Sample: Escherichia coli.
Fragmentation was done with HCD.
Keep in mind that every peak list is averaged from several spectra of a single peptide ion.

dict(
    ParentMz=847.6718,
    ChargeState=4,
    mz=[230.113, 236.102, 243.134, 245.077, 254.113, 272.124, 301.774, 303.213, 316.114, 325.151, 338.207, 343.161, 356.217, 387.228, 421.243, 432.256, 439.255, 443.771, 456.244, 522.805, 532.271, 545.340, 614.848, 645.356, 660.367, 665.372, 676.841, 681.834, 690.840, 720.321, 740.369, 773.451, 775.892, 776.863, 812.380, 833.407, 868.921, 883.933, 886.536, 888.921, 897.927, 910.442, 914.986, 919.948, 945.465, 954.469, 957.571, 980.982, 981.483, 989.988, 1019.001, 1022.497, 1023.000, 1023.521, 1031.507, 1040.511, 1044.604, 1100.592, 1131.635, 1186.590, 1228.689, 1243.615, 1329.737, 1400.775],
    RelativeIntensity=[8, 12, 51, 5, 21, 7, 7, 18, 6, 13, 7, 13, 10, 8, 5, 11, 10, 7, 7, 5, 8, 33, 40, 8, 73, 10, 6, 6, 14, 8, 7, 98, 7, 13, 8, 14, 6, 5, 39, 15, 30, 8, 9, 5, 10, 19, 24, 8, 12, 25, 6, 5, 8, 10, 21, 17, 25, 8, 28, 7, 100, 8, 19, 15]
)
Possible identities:
* ELLTQMGHLYGHVADELAT[Phospho]PSSAILDIERK	high, 98%
Elemental formula: C145H236N39O50PS; Share of listed intensity explained: 81%; Cleavages seen: 23 of 29; Taxon: Escherichia coli; Residues the ladder does not order: E1-L2, T4-H8, R29-K30
Marked peaks: y11 = 1228.689, y6 = 773.451, y5 = 660.367, b2 = 243.134, y11(2+) = 614.848, y7 = 886.536, y4 = 545.340, b16(2+) = 897.927, y10 = 1131.635, b18(2+) = 989.988, y9 = 1044.604, y8 = 957.571, b19-98(2+) = 1031.507, int PSS-18 = 254.113, b17(2+) = 954.469, y2 = 303.213, b16-18(2+) = 888.921, b15(2+) = 833.407, b12(2+) = 690.840, int PSSA = 343.161, b18-17(2+) = 981.483, y3 = 432.256, b3 = 356.217, b4-18 = 439.255, b9 = 1023.521, b17-18(2+) = 945.465, int TQ = 230.113, b11 = 1243.615, y6(2+) = 387.228, b18-18(2+) = 980.982, b8 = 910.442, b13(2+) = 740.369, y7(2+) = 443.771, b3-18 = 338.207, int PSS = 272.124, int PSSAI = 456.244, b14(2+) = 775.892, b10 = 1186.590, b12-18(2+) = 681.834, int ADE = 316.114, int DE = 245.077, y9(2+) = 522.805